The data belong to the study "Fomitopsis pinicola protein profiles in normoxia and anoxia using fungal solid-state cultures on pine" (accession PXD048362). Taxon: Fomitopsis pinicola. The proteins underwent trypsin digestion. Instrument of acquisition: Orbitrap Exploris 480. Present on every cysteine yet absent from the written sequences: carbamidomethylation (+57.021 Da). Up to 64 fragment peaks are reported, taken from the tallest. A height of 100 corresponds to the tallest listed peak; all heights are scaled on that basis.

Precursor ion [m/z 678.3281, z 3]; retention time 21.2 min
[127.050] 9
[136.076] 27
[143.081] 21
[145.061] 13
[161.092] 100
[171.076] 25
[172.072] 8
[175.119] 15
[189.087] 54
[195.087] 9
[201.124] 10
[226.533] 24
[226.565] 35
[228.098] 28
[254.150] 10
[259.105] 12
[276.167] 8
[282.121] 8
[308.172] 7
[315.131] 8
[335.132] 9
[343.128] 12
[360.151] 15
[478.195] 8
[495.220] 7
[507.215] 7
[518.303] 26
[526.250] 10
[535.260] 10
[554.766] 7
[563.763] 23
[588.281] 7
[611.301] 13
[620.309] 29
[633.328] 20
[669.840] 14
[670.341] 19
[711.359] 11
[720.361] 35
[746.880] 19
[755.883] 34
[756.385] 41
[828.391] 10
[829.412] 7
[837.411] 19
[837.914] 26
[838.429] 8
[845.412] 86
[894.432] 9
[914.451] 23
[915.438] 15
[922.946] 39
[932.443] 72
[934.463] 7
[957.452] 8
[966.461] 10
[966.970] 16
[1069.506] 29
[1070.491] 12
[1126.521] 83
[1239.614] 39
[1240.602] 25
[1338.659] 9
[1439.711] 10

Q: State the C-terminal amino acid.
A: The residue is arginine (R).

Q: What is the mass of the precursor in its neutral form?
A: Result 2031.962 Da; calc: (m/z − 1.00728) × 3.

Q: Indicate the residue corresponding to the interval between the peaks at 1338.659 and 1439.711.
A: That is a gap of 101.052, so it matches threonine (T) (residue mass 101.048).

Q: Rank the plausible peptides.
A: TSGNYATVIGHSPDDNKTR (confidence 0.99)

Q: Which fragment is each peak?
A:
m/z 161.092: a2
m/z 845.412: y7
m/z 1126.521: y10
m/z 932.443: y8
m/z 189.087: b2
m/z 756.385: y14²⁺+i
m/z 1239.614: y11
m/z 922.946: y17²⁺
m/z 720.361: y13²⁺
m/z 755.883: y14²⁺
m/z 1069.506: y9
m/z 620.309: y11²⁺
m/z 228.098: b3-H2O
m/z 136.076: immonium Y
m/z 837.914: y15²⁺+i
m/z 518.303: y4
m/z 171.076: b2-H2O
m/z 563.763: y10²⁺
m/z 633.328: y5
m/z 837.411: y15²⁺
m/z 670.341: y12²⁺+i
m/z 746.880: y14-H2O²⁺
m/z 966.970: y18²⁺+i
m/z 175.119: y1
m/z 360.151: b4
m/z 669.840: y12²⁺
m/z 611.301: y11-H2O²⁺
m/z 145.061: int SG
m/z 259.105: int SGN
m/z 343.128: b4-NH3
m/z 711.359: y13-H2O²⁺
m/z 535.260: y9²⁺
m/z 1439.711: y13
m/z 201.124: int TV
m/z 828.391: y7-NH3
m/z 966.461: y18²⁺
m/z 526.250: y9-H2O²⁺
m/z 127.050: int SG-H2O
m/z 195.087: int GH
m/z 1338.659: y12
m/z 335.132: int GNY
m/z 894.432: y16²⁺
m/z 957.452: y18-H2O²⁺
m/z 276.167: y2
m/z 282.121: int GHS
m/z 172.072: int GN
m/z 554.766: y10-H2O²⁺
m/z 308.172: int IGH